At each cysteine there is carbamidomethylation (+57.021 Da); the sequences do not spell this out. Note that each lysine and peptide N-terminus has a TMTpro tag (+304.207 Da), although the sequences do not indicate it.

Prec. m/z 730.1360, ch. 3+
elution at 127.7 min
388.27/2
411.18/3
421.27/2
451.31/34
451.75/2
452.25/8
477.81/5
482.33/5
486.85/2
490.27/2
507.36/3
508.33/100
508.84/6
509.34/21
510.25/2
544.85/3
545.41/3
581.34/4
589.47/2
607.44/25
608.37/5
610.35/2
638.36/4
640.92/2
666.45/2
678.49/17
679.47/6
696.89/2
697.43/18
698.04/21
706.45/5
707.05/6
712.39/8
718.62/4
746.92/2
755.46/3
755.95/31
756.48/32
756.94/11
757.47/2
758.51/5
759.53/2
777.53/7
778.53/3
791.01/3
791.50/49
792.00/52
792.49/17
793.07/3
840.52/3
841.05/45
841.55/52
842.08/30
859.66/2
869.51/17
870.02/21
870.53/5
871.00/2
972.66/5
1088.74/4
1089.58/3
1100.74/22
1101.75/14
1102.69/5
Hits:
1. QVILTLQPTLVAVGK (99%)
Modifications: only the fixed ones
Formula: C89[13C]14H180N20[15N]4O26
Share of listed intensity explained: 54%
Cleavages seen: 9 of 14
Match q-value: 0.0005
From protein: Intercellular adhesion molecule 2 (ICAM2, P13598)
Protein positions: 114-128
Species: Homo sapiens
What each peak is: y2 at 508.33, b12^2 at 792.00, b13^2 at 841.05, y1 at 451.31, b11^2 at 756.48, y3 at 607.44, b7 at 1100.74, b10-H2O^2 at 697.43, y4 at 678.49, b14^2 at 869.51, b7 iso1 at 1101.75, y5 at 777.53, y4 iso1 at 679.47, b6 at 972.66, b10^2 at 706.45, y3 iso1 at 608.37, b4 at 758.51, y8 at 1088.74, y8^2 at 544.85, y8 iso1 at 1089.58, y5 iso1 at 778.53, b5 at 859.66

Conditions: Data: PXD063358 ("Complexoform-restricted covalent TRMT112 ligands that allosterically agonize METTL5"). Organism of origin: Homo sapiens. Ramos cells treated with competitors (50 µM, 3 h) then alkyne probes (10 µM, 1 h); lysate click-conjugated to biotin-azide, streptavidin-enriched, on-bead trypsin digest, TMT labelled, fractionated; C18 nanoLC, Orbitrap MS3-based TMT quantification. Proteins were cut into peptides with trypsin. The technique used to fragment the peptides was CID. Fragment tolerance: 0.5 m/z.